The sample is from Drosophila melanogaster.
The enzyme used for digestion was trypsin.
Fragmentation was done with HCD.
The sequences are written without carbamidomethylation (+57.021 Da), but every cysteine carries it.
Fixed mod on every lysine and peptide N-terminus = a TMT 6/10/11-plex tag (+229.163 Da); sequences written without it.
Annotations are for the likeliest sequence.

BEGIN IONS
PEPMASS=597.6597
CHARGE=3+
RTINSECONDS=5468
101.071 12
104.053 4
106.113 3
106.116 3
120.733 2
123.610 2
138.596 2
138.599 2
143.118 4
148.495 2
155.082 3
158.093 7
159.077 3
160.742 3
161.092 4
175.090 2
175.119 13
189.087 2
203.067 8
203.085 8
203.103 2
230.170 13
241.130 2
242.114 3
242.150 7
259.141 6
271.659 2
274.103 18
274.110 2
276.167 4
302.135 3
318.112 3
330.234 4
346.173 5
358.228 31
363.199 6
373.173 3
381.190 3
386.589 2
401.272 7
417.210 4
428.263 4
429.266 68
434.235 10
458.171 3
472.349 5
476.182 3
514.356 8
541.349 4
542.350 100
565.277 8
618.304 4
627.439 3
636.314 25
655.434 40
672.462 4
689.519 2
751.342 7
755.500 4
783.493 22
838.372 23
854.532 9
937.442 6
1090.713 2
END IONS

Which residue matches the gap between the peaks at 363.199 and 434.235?
A gap of 71.036 fits alanine (A), residue mass 71.037.

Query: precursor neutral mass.
In daltons, 1789.957, from (m/z − 1.00728) × 3.

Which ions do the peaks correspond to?
* 175.119 = y1
* 276.167 = y2
* 363.199 = y3
* 434.235 = y4
* 565.277 = y5
* 636.314 = y6
* 751.342 = y7
* 838.372 = y8
* 937.442 = y9
* 358.228 = b1
* 429.266 = b2
* 542.350 = b3
* 655.434 = b4
* 783.493 = b5
* 854.532 = b6
* 158.093 = y1-NH3
* 259.141 = y2-NH3
* 346.173 = y3-NH3
* 417.210 = y4-NH3
* 618.304 = y6-H2O
* 330.234 = a1
* 401.272 = a2
* 514.356 = a3
* 627.439 = a4
* 755.500 = a5
* 159.077 = internal AS
* 161.092 = internal ST-CO
* 175.090 = internal AM-CO
* 189.087 = internal ST
* 203.067 = internal SD
* 203.085 = internal AM
* 242.150 = internal LQ
* 274.103 = internal SDA
* 302.135 = internal VSD
* 318.112 = internal DAM
* 373.173 = internal AVSD
* 101.071 = Imm-Q
* 104.053 = Imm-M
* 230.170 = tag ion

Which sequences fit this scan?
QALLQAVSDAMASTR
Probability: 99%

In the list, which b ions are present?
b1, b2, b3, b4, b5 and b6.